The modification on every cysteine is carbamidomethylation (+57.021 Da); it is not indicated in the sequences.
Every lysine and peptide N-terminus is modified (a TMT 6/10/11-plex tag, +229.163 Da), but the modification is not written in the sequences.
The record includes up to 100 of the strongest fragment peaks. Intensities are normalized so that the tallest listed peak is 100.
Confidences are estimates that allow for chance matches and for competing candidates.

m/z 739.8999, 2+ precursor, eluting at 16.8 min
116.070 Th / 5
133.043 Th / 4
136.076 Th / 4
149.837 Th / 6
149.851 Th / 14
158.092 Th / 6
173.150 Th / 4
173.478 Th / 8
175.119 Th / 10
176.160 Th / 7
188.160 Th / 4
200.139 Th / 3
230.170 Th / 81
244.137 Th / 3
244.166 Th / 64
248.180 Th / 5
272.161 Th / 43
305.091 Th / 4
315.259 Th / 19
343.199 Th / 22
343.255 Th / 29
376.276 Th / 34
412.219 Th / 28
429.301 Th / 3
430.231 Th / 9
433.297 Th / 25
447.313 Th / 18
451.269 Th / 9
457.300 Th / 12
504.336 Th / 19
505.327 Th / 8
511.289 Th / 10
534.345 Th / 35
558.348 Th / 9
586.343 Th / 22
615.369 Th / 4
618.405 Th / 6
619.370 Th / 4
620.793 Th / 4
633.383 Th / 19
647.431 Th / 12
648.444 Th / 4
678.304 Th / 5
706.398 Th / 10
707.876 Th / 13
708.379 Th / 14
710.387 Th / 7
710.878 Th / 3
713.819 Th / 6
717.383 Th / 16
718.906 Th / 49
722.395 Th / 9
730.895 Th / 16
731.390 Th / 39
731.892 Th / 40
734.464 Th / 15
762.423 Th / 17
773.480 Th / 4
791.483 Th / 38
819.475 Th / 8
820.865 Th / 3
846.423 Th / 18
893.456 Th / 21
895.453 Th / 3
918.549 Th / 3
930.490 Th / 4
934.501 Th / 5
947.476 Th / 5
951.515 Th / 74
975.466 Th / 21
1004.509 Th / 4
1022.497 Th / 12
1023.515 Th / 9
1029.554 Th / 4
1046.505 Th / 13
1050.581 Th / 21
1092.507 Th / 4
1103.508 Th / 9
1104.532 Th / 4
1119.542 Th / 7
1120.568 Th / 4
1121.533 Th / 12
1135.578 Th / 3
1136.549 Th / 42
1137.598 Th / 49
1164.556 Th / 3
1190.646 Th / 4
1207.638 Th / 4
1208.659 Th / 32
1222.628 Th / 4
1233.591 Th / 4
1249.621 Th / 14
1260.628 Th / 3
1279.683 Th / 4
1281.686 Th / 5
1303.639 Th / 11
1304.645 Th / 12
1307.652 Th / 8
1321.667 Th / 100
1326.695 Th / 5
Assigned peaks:
230.170,whole tag
1136.549,y8
731.892,precursor-NH3++ iso1
731.390,precursor-NH3++
376.276,y1
343.255,b1
433.297,y2
586.343,b3
893.456,y6
975.466,b6
315.259,a1
633.383,y4
504.336,y3
846.423,b5
762.423,y5
730.895,precursor-H2O++
717.383,b4
1046.505,b7
457.300,b2
1022.497,y7
558.348,a3
947.476,a6
615.369,y4-H2O
429.301,a2
Top candidate: INEMEEAGK, probability 99%
Modified residues: only the fixed ones
Elemental formula: C57[13C]8H109N13[15N]2O21S
Calculated monoisotopic mass: 1477.7852 Da
Share of listed intensity explained: 35%
Backbone bonds with an ion: 8 of 8
Protein match: Uncharacterized protein (CHLRE_06g262250v5, A8HXA2)
Measured neutral mass: 1477.785 Da

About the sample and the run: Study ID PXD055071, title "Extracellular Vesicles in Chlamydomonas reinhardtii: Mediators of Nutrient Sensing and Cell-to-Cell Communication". Sample species: Chlamydomonas reinhardtii. Experimental condition: material: extracellular vesicles from culture medium. Digestion protease: trypsin. Note that the data were acquired on Orbitrap Fusion with HCD fragmentation.